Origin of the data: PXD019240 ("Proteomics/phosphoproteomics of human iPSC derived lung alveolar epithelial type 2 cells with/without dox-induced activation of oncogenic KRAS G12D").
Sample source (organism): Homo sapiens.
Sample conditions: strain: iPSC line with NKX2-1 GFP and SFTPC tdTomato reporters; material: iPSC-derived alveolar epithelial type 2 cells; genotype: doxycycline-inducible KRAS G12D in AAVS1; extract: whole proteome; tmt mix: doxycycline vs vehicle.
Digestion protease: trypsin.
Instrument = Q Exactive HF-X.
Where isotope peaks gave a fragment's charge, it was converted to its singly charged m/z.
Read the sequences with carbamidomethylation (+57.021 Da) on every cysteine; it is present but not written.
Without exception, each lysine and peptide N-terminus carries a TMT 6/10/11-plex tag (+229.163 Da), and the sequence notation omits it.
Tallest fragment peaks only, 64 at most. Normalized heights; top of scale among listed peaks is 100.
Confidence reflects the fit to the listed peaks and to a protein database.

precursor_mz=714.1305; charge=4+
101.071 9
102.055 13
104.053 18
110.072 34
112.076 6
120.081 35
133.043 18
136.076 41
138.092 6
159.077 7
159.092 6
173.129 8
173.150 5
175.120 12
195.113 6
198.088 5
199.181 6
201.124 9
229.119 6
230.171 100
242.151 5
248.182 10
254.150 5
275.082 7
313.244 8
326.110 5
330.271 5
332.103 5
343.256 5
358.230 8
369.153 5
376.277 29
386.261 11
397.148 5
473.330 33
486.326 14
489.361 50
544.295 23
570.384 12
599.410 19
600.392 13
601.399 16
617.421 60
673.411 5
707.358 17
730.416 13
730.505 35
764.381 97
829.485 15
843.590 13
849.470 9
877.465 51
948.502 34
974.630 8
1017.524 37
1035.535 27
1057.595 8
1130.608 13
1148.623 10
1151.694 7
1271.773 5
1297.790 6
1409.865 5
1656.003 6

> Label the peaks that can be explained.
489.36  y2 +KL
617.42  y3 +Q
730.51  y4 +I
843.59  y5 +L
974.63  y6 +M
358.23  b1 +Q
544.30  b3 +GE
707.36  b4 +Y
764.38  b5 +G
877.47  b6 +L
948.50  b7 +A
1035.54  b8 +S
1148.62  b9 +I
599.41  y3-H2O
600.39  y3-NH3
1017.52  b8-H2O
1130.61  b9-H2O
849.47  a6
159.08  int(AS)
173.13  int(SI-CO)
201.12  int(SI)
242.15  int(IQ)
275.08  int(CN)
332.10  int(CNG)
486.33  int(QK)
101.07  immonium Q
102.06  immonium E
104.05  immonium M
133.04  immonium C(cam)
136.08  immonium Y
230.17  tag ion

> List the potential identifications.
1. QGEYGLASICNGGGGASAMLIQKL, probability 99%

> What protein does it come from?
Acetyl-CoA acetyltransferase, mitochondrial (ACAT1, P24752), residues 404 to 427.